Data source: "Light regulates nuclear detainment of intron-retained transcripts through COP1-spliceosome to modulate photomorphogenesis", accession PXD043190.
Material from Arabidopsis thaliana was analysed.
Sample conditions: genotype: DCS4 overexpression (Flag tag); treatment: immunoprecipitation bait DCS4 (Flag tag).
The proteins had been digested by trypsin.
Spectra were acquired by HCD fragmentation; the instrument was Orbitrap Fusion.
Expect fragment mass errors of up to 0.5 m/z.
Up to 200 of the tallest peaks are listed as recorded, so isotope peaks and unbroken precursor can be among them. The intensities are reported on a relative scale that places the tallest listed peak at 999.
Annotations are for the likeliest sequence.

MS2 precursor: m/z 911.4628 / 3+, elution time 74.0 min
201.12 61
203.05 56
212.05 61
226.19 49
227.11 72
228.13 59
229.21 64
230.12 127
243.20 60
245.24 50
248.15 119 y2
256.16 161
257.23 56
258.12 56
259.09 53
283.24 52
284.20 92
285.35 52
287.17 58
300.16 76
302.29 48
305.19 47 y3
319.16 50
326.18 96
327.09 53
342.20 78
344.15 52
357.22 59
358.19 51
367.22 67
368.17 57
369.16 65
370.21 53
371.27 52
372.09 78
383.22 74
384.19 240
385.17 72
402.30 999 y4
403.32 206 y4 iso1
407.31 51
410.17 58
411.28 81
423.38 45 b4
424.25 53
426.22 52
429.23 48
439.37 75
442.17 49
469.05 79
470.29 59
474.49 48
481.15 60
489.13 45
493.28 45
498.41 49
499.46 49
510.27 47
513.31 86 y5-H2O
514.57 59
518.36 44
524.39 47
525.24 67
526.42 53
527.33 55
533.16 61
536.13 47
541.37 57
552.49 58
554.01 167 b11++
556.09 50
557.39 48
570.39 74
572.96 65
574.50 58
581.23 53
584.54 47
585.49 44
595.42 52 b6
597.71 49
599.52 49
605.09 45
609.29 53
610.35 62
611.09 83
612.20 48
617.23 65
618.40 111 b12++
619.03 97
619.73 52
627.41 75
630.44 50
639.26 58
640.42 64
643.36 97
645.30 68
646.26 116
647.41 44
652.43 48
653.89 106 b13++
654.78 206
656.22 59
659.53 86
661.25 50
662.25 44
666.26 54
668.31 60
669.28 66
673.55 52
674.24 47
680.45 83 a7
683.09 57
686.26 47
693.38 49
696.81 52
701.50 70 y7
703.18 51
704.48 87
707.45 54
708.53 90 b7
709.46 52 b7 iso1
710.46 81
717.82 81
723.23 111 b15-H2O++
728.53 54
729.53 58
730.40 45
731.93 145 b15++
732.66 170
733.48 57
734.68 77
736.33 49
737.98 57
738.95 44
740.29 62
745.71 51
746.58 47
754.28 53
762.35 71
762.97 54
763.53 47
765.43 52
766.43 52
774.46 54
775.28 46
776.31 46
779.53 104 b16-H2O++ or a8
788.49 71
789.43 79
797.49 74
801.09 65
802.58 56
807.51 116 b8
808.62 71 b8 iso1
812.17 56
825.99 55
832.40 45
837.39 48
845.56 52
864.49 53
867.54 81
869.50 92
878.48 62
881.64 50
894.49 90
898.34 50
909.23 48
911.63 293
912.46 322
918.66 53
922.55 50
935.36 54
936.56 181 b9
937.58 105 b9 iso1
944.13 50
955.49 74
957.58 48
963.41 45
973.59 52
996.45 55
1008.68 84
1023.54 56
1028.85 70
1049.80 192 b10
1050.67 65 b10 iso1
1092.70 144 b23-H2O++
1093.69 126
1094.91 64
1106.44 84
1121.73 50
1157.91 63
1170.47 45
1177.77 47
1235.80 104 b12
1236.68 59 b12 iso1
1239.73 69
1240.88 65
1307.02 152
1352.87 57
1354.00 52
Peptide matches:
1. SPTHGDLVELGEAVGIIAGQSIGEPGTQ [0.99]
PTMs: none
Molecular formula: C117H190N32O43
Error: +0.0 ppm
Explained intensity: 24%
Cleavages seen: 14 of 27
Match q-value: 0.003
Protein: DNA-directed RNA polymerase subunit beta'' (rpoC2, P56764)
Residues: 307-334
Specificity: one end was not made by the enzyme
Residues the ladder does not order: S1-H4, G5-D6, V14-G15, I16-S21, I22-E24, T27-Q28